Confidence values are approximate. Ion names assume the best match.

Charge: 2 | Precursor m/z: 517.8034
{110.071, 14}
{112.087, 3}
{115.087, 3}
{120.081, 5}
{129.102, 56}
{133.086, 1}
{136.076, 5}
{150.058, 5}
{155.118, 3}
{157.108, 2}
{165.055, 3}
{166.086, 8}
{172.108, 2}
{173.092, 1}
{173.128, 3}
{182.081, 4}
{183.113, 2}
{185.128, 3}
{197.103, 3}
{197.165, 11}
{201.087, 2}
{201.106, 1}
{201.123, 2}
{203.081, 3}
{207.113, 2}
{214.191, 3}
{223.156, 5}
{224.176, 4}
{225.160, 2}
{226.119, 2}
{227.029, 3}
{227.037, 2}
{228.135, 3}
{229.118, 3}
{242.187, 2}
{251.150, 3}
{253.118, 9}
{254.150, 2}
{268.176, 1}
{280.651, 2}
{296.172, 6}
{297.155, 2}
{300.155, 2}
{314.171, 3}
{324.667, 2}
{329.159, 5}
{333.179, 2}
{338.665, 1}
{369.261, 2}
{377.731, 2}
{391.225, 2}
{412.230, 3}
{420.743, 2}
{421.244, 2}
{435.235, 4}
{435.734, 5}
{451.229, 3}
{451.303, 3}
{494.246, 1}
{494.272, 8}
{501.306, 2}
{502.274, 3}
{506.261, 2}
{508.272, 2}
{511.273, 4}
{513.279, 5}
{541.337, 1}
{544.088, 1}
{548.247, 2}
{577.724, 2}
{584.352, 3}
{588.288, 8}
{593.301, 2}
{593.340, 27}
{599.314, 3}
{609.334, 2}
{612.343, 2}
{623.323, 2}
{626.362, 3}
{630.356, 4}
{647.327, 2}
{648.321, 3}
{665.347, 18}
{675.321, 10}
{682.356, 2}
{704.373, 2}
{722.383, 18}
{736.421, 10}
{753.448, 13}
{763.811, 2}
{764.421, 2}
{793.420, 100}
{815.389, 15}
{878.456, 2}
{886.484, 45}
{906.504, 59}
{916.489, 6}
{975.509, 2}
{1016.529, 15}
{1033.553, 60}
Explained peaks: 182.081 [y1]; 494.272 [y4]; 593.340 [y5]; 722.383 [y6]; 793.420 [y7]; 906.504 [y8]; 242.187 [b2]; 541.337 [b5]; 377.731 [b7(2+)]; 704.373 [y6-H2O]; 224.176 [b2-H2O]; 225.160 [b2-NH3]; 214.191 [a2]; 300.155 [int(AEV)]; 314.171 [int(LAE)]; 112.087 [immonium R-NH3]; 136.076 [immonium Y]
Interpretation: KLAEVGRVY (confidence 0.99)
Modified residues: none; Molecular formula: C47H79N13O13; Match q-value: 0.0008; Protein: Integrin alpha-IIb (ITGA2B, P08514); Location: 352-360; Taxon: Homo sapiens; Observed mass: 1033.592 Da; Residues the ladder does not order: G6-R7

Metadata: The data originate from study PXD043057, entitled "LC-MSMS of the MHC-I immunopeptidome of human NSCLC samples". Taxonomy: Homo sapiens. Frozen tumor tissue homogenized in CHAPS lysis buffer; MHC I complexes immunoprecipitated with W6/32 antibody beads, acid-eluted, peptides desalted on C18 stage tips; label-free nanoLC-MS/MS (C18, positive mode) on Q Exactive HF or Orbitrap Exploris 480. No enzymatic digestion preceded the measurement of these peptides.